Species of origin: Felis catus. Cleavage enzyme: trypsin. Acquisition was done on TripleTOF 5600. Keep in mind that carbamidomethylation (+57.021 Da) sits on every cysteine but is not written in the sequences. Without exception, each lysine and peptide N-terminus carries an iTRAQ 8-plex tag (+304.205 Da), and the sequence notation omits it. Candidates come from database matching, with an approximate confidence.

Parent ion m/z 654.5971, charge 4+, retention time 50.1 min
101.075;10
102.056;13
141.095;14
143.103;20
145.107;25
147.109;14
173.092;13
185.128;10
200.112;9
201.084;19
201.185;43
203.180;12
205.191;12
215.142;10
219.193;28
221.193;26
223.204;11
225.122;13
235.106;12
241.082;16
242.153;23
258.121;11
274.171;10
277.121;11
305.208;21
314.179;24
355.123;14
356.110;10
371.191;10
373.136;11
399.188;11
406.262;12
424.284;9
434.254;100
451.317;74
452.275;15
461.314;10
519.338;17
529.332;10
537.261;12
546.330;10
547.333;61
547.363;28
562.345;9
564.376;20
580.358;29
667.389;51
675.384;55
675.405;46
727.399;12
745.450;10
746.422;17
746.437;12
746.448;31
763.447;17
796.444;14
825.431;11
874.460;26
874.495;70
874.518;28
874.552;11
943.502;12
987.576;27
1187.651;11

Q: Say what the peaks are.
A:
451.32  y1
580.36  y2
667.39  y3
796.44  y4
943.50  y5
434.25  b1
547.33  b2
675.41  b3
746.44  b4
874.50  b5
987.58  b6
1187.65  b8
562.35  y2-H2O
529.33  b2-H2O
406.26  a1
519.34  a2
185.13  int. IA
355.12  int. QED-H2O
371.19  int. ELQ
373.14  int. QED
102.06  immonium E

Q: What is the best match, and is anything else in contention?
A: ELQAQIAELQEDFESEK [almost certain]

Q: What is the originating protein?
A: Myosin heavy chain 10 (MYH10, A0ABI7Z1Y0), residues 1136 to 1152.

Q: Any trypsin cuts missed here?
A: There are none.